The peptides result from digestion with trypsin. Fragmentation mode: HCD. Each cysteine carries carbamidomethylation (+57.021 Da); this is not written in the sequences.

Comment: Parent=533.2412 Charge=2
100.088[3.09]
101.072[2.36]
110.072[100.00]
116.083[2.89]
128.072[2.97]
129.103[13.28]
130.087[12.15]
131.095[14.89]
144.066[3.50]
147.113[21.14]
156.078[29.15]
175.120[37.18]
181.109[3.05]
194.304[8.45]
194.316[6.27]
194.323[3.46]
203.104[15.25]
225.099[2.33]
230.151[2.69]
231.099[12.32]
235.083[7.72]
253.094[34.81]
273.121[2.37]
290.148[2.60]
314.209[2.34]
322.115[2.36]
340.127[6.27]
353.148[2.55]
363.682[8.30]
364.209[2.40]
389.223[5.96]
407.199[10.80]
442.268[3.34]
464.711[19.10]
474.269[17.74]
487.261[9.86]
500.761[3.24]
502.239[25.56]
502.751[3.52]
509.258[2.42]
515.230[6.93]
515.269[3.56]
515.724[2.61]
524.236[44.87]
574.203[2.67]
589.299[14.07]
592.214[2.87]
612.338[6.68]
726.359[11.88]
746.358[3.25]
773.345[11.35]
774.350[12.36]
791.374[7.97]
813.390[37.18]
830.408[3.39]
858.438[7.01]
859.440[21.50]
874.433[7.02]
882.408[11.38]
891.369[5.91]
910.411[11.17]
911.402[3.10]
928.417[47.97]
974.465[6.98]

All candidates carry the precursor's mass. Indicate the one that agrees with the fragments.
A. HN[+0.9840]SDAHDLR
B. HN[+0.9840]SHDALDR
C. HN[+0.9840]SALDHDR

B

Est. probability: 0.99
Fragment matches:
110.072,Imm-H
175.120,y1
225.099,a2
235.083,b2-18
253.094,b2
273.121,y2-17
290.148,y2
322.115,b3-18
340.127,b3
363.682,y6^2
407.199,y7^2
464.711,y8^2
474.269,y4
524.236,precursor-18^2
574.203,b5-18
589.299,y5
592.214,b5
726.359,y6
813.390,y7
891.369,b8
910.411,y8-18
928.417,y8